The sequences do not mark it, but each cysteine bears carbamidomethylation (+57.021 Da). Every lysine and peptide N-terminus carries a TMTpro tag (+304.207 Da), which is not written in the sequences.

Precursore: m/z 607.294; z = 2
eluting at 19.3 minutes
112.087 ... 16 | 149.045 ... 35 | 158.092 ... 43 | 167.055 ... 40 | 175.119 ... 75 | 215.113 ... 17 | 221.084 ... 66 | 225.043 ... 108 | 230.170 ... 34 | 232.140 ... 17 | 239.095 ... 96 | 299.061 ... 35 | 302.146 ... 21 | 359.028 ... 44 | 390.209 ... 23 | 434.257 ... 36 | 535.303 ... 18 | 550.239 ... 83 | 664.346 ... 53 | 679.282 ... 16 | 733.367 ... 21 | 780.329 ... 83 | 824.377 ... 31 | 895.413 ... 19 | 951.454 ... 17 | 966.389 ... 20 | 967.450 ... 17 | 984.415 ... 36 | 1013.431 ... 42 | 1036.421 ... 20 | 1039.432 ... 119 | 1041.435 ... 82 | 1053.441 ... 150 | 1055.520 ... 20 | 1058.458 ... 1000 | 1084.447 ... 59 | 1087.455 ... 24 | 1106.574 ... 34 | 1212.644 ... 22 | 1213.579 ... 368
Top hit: ETECASGR (confident, 99%)
PTMs: only the fixed ones | Chemical formula: C41[13C]7H81N13[15N]2O19S | Theoretical neutral mass: 1212.5729 Da | Intensity explained: 30% | Backbone bonds with an ion: 7 of 7 | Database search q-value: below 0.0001
Labelled peaks:
175.119  y1 +R
232.140  y2 +G
390.209  y4 +AS
550.239  y5 +C
679.282  y6 +E
780.329  y7 +T
434.257  b1 +E
535.303  b2 +T
664.346  b3 +E
824.377  b4 +C
895.413  b5 +A
158.092  y1-NH3
215.113  y2-NH3
302.146  y3-NH3
1213.579  p
112.087  immonium R-NH3

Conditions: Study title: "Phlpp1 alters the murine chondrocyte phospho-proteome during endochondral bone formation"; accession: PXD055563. The material is from Mus musculus. Digestion enzyme: trypsin. Data were collected on Orbitrap Fusion Lumos.